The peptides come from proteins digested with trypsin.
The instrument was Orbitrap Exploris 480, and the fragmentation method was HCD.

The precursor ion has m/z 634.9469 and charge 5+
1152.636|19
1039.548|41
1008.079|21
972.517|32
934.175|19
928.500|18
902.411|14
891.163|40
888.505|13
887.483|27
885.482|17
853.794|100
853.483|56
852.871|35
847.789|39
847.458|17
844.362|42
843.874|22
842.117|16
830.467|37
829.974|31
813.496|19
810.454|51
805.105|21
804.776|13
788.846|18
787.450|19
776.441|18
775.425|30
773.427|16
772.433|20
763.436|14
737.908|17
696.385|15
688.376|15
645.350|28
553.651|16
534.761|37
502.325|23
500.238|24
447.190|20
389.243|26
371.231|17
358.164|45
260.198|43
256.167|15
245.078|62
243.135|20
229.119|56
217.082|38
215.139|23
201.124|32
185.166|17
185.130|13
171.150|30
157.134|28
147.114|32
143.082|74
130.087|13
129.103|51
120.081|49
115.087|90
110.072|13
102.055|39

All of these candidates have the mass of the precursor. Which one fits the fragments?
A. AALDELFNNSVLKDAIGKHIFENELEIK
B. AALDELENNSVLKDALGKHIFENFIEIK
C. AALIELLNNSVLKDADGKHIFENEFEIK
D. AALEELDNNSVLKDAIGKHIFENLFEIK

Chosen: B (AALDELENNSVLKDALGKHIFENFIEIK). How many b and y ions match? 11 for A, 21 for B, 6 for C and 17 for D.

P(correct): 99%
Fragment ions: 115.09 [a(2)], 143.08 [b(2)], 245.08 [int DE], 229.12 [int LD], 129.10 [y(1)-H2O], 810.45 [y(21)^3], 120.08 [imm(F)], 358.16 [int LDE], 260.20 [y(2)], 1039.55 [y(8)], 891.16 [y(23)^3], 102.06 [imm(E)], 217.08 [int DE-CO], 972.52 [y(25)^3], 147.11 [y(1)], 201.12 [int LD-CO], 829.97 [y(14)^2], 645.35 [y(10)^2], 157.13 [int AL-CO], 887.48 [y(15)^2], 389.24 [y(3)], 500.24 [b(5)], 502.33 [y(4)], 215.14 [int EL-CO], 1008.08 [y(17)^2], 243.14 [int EL], 772.43 [y(20)^3], 1152.64 [y(9)], 934.18 [y(24)^3], 371.23 [y(3)-H2O], 737.91 [y(12)^2], 553.65 [y(14)^3], 256.17 [b(3)], 763.44 [y(6)], 110.07 [imm(H)], 130.09 [y(1)-NH3], 185.13 [int AL]